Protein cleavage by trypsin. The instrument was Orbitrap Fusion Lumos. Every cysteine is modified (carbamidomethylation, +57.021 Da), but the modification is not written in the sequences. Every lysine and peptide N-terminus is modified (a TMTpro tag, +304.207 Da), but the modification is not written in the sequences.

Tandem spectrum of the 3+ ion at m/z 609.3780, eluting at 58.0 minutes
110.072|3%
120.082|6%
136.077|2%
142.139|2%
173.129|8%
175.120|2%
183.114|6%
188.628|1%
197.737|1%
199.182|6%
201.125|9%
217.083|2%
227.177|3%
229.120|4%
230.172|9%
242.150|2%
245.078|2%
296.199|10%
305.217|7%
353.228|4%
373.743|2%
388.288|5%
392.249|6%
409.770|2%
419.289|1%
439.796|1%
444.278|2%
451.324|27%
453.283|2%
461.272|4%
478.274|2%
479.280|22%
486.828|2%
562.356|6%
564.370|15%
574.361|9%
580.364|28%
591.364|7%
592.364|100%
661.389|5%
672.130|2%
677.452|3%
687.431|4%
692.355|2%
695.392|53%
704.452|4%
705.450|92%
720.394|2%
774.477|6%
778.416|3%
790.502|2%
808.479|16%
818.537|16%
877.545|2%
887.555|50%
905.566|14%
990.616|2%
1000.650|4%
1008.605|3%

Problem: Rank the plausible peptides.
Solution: SSILLSLIDEK
Probability correct: 99%

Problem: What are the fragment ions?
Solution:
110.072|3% unassigned
120.082|6% unassigned
136.077|2% unassigned
142.139|2% unassigned
173.129|8% int SI-CO
175.120|2% unassigned
183.114|6% int SI-H2O
188.628|1% unassigned
197.737|1% unassigned
199.182|6% int IL-CO
201.125|9% int SI
217.083|2% int DE-CO
227.177|3% int IL
229.120|4% int ID
230.172|9% unassigned
242.150|2% unassigned
245.078|2% int DE
296.199|10% unassigned
305.217|7% tag ion
353.228|4% unassigned
373.743|2% unassigned
388.288|5% unassigned
392.249|6% b1
409.770|2% unassigned
419.289|1% unassigned
439.796|1% unassigned
444.278|2% unassigned
451.324|27% y1
453.283|2% unassigned
461.272|4% b2-H2O
478.274|2% unassigned
479.280|22% b2
486.828|2% unassigned
562.356|6% y2-H2O
564.370|15% a3
574.361|9% b3-H2O
580.364|28% y2
591.364|7% unassigned
592.364|100% b3
661.389|5% unassigned
672.130|2% unassigned
677.452|3% a4
687.431|4% b4-H2O
692.355|2% unassigned
695.392|53% y3
704.452|4% unassigned
705.450|92% b4
720.394|2% unassigned
774.477|6% unassigned
778.416|3% unassigned
790.502|2% unassigned
808.479|16% y4
818.537|16% b5
877.545|2% unassigned
887.555|50% b6-H2O
905.566|14% b6
990.616|2% unassigned
1000.650|4% b7-H2O
1008.605|3% y6